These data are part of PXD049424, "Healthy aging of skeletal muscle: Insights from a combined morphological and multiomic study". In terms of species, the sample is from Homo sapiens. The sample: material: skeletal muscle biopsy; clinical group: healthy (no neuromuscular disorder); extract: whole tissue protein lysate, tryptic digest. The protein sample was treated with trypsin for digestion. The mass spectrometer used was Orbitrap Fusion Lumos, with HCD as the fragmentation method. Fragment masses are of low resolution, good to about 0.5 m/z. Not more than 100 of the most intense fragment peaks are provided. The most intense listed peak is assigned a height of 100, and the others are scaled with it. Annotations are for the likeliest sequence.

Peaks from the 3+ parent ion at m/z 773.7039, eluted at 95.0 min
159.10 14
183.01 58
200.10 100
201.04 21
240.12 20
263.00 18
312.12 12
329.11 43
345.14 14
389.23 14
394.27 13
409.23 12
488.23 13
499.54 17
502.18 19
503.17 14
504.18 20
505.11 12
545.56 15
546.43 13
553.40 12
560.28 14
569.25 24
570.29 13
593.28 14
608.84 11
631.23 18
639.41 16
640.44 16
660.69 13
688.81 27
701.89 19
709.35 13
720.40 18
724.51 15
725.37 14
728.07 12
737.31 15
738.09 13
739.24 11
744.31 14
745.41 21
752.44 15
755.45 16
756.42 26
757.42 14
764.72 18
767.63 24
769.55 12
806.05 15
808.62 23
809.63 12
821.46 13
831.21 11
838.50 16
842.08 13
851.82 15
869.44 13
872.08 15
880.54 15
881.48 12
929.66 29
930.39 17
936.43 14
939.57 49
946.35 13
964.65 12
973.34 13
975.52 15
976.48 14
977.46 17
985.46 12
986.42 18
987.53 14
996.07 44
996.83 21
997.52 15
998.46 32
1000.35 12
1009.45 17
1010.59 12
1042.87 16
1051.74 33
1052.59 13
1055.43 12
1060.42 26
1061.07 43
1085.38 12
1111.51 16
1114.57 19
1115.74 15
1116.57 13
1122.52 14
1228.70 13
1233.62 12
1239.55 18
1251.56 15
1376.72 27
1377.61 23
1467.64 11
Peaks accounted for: imm W = 159.10 | b2-NH3 = 183.01 | b2 = 200.10 | y2 = 263.00 | b3-NH3 = 312.12 | b3 = 329.11 | y11^2 = 688.81 | y12^2 = 745.41 | b13^2 = 769.55 | y13^2 = 838.50 | y7 = 869.44 | y15^2 = 939.57 | y16^2 = 996.07 | y8 = 998.46 | y17-H2O^2 = 1051.74 | y17^2 = 1060.42 | y9 = 1111.51 | y10 = 1239.55 | y11 = 1376.72 | y11 isotope = 1377.61
Peptide: AQELSDWIHQLESEKFDLM, near certain, 99%
Monoisotopic mass: 2318.0889 Da | Intensity explained: 33% | Backbone bonds with an ion: 12 of 18 | From protein: Troponin T, slow skeletal muscle (TNNT1, P13805) | Position in protein: 223-241 | Organism: Homo sapiens | Neutral mass: 2318.090 Da | Termini: one end was not made by the enzyme